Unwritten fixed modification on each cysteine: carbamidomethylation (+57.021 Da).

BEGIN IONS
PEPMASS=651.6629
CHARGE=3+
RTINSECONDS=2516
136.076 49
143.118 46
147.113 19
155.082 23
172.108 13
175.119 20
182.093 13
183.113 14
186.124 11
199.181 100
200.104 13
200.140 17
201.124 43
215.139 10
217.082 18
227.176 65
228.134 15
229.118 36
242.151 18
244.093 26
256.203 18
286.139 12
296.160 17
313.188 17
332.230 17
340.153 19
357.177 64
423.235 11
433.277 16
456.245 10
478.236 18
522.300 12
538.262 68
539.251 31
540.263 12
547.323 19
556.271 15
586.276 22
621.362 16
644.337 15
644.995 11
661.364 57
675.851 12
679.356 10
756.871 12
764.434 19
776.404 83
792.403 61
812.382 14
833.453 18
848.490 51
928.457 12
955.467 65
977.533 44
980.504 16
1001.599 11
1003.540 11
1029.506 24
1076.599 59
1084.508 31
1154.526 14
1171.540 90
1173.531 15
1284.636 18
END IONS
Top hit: QALQDLLSEYMNNTGKK (high, 99%)
Modifications: none
Elemental formula: C83H137N23O29S
Intensity explained: 57%
Backbone bonds with an ion: 14 of 16
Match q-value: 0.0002
Measured neutral mass: 1951.967 Da
Order taken from the database: Q1-A2, G15-K16
Peak identities: 136.08 immonium Y, 147.11 y1+, 172.11 a2+, 182.09 b2-H2O+, 183.11 internal LS-H2O, 186.12 internal GK, 200.10 b2+, 201.12 internal LS, 217.08 internal SE, 229.12 internal DL, 242.15 internal LQ, 244.09 internal QD, 296.16 b3-NH3+, 313.19 b3+, 332.23 y3+, 357.18 internal LQD, 423.24 b4-H2O+, 433.28 y4+, 478.24 y8++, 538.26 b5-H2O+, 539.25 b5-NH3+, 547.32 y5+, 556.27 b5+, 586.28 y10++, 644.34 y6-NH3+, 661.36 y6+, 756.87 y13++, 764.43 b7-H2O+, 792.40 y7+, 812.38 y14-NH3++, 955.47 y8+, 980.50 b9-H2O+, 1084.51 y9+, 1154.53 y10-NH3+, 1171.54 y10+, 1284.64 y11+
Further peaks fit a co-eluting peptide: LIVEGAVVEFVK [z=2] - 227.18 b2+, 621.36 y5+, 848.49 y8+, 977.53 y9+, 1076.60 y10+

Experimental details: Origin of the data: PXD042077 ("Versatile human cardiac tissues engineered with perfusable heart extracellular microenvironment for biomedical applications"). The specimen is from Sus scrofa domesticus. Conditions of this sample: material: decellularized heart extracellular matrix hydrogel. Peptides were generated by digestion with trypsin. Setup: Q Exactive HF, HCD.